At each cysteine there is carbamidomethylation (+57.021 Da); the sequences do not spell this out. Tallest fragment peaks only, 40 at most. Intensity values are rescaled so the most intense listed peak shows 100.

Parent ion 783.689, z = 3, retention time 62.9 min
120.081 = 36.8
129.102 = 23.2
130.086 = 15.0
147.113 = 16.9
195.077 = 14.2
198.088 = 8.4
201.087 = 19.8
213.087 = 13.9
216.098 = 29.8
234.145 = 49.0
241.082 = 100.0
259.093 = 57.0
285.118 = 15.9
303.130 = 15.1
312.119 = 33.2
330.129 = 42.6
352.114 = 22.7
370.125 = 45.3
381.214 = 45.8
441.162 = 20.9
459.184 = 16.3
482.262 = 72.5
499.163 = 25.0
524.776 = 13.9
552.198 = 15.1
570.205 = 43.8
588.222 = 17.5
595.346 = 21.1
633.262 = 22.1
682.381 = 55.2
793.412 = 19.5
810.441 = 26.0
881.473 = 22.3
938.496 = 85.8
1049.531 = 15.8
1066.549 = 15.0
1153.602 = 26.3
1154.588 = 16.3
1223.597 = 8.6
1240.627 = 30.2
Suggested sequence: EEEEAFASSQSSQGAQSLTFSK via the M+1 peak, fairly confident
Chemical formula: C98H150N26O41
Explained intensity: 86%
Residues the ladder does not order: E3-A5, F6-Q10
Matched peaks: y1 147.113, y2 234.145, y3 381.214, y4 482.262, y5 595.346, y6 682.381, y7 810.441, y8 881.473, y9 938.496, y10 1066.549, y12 1240.627, b2 259.093, b5 588.222, y1-H2O 129.102, y1-NH3 130.086, y7-NH3 793.412, y10-NH3 1049.531, y10-H2O^2 524.776, y12-NH3 1223.597, b2-H2O 241.082, b3-H2O 370.125, b4-H2O 499.163, b5-H2O 570.205, internal SQ-H2O 198.088, internal EA 201.087, internal SQ 216.098, internal SSQ-H2O 285.118, internal SSQ 303.130, internal EEA-H2O 312.119, internal EEA 330.129, imm F 120.081

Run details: Derived from Homo sapiens. Proteins were proteolysed with trypsin. Fragmentation mode: HCD.